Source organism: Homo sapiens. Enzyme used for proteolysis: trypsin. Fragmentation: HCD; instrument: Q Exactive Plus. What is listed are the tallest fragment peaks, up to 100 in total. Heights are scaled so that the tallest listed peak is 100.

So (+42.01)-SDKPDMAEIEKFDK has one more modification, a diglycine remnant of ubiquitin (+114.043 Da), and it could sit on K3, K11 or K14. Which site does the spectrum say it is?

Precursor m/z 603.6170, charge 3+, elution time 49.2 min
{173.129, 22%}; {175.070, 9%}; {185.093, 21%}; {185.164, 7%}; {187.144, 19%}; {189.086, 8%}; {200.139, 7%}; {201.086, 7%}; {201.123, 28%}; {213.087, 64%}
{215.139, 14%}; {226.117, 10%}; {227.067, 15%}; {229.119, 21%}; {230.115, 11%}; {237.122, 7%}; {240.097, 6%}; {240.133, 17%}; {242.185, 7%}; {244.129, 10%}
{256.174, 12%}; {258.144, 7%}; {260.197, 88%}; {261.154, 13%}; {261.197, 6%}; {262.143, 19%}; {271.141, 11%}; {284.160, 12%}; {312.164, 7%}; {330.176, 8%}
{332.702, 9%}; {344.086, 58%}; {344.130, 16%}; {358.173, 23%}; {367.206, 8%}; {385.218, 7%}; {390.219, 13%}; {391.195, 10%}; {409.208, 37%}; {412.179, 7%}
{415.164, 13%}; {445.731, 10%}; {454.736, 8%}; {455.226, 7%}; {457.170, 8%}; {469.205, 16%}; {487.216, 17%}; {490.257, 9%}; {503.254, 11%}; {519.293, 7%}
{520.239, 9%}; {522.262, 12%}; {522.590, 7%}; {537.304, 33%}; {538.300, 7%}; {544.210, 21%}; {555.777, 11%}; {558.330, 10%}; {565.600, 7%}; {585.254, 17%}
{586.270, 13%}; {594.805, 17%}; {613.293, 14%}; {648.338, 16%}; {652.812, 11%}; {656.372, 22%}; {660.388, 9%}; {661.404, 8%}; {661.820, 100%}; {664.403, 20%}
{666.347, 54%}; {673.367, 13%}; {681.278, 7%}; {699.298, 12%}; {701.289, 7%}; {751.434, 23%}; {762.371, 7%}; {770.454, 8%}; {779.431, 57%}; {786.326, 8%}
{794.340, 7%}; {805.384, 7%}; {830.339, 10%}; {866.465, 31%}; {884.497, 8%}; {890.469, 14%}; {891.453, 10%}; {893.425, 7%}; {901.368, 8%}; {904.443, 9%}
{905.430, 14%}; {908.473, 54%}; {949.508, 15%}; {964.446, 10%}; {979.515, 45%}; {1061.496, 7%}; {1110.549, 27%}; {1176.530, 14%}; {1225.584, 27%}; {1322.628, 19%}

The site is K3, that is, (+42.01)-SDK(+114.04)PDMAEIEKFDK. The evidence from y11^2+ at 661.820, y6 at 779.431 and y7 at 908.473 fits K3 and not K11. The ion evidence from y11^2+ at 661.820, y6 at 779.431 and y7 at 908.473 matches a modified K3 and not a modification on K14.

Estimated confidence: confident
Interpreted peaks: int PD-28 = 185.093; int AE = 201.086; int PD = 213.087; b2-18 = 227.067; int EK-18 = 240.133; y2-18 = 244.129; int EK = 258.144; y2 = 262.143; int DK(+114.04)-28 = 330.176; int PDM = 344.130; int DK(+114.04) = 358.173; y6^2+ = 390.219; y3-18 = 391.195; y3 = 409.208; int PDMA = 415.164; y7-18^2+ = 445.731; y7^2+ = 454.736; int DK(+114.04)P = 455.226; b3-18 = 469.205; b3 = 487.216; y8^2+ = 490.257; y4-18 = 519.293; int EKFD = 520.239; y12^3+ = 522.262; y4 = 537.304; int PDMAE = 544.210; y9^2+ = 555.777; int K(+114.04)PDM = 586.270; y10^2+ = 613.293; y5-18 = 648.338; y11-18^2+ = 652.812; y11^2+ = 661.820; y5 = 666.347; b5-18 = 681.278; b5 = 699.298; y6 = 779.431; b6 = 830.339; y7-18 = 890.469; y7-17 = 891.453; b7 = 901.368; y7 = 908.473; y8 = 979.515; y9 = 1110.549; y10 = 1225.584; y11 = 1322.628